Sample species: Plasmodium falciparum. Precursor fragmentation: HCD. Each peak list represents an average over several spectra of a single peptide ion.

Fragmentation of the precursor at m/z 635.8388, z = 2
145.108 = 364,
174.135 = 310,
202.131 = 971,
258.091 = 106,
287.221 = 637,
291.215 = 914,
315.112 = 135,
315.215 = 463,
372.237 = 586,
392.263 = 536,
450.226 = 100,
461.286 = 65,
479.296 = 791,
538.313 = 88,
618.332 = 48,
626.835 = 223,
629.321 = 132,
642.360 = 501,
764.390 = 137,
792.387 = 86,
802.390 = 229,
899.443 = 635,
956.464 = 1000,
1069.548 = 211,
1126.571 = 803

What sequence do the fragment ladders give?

Precursor at m/z 635.8388 and 2+, hence neutral mass 1269.663 Da.

Series: y; read from: C-terminus; start: water plus a proton (19.018):
y1 291.215: +272.197 = K(+144.10)
y2 392.263: +101.048 = T
y3 479.296: +87.033 = S
y4 642.360: +163.064 = Y
y ion 802.390: +160.030 = perhaps C + G (order unknown)
y ion 899.443: +97.053 = P
y ion 956.464: +57.021 = G
y ion 1069.548: +113.084 = L/I
From the end of the y ladder to the whole peptide (MH+): 201.12 = G with the terminal +144.10

b ions: N-terminus first, starting mass one proton (1.007):
b1 202.131: +201.124 = G with the terminal +144.10
b2 315.215: +113.084 = L/I
b3 372.237: +57.022 = G
b5 629.321: +257.084 = perhaps E + Q (order unknown)
b6 792.387: +163.066 = Y
From the last b ion to the whole peptide (MH+ - H2O): 460.27 = a gap, left open

So far the sequence reads [+144.1021]-GLGP<160.030>YSTK[+144.1021], with masses in place of the unread parts. Mass does not tell L from I, so L stands for either.

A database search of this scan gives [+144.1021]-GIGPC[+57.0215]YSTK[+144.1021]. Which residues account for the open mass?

- C[+57.0215]: calculated 160.031, observed 160.030
The peptide's calculated mass is 1269.663 Da.

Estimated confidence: firm
Peak assignments: 145.108 [cleaved tag]; 174.135 [a1]; 202.131 [b1]; 258.091 [PC[+57.0215] internal]; 287.221 [a2]; 291.215 [y1]; 315.112 [GPC[+57.0215] internal]; 315.215 [b2]; 372.237 [b3]; 392.263 [y2]; 450.226 [y6 2+]; 461.286 [y3-H2O]; 479.296 [y3]; 626.835 [precursor-H2O 2+]; 629.321 [b5]; 642.360 [y4]; 764.390 [a6]; 792.387 [b6]; 802.390 [y5]; 899.443 [y6]; 956.464 [y7]; 1069.548 [y8]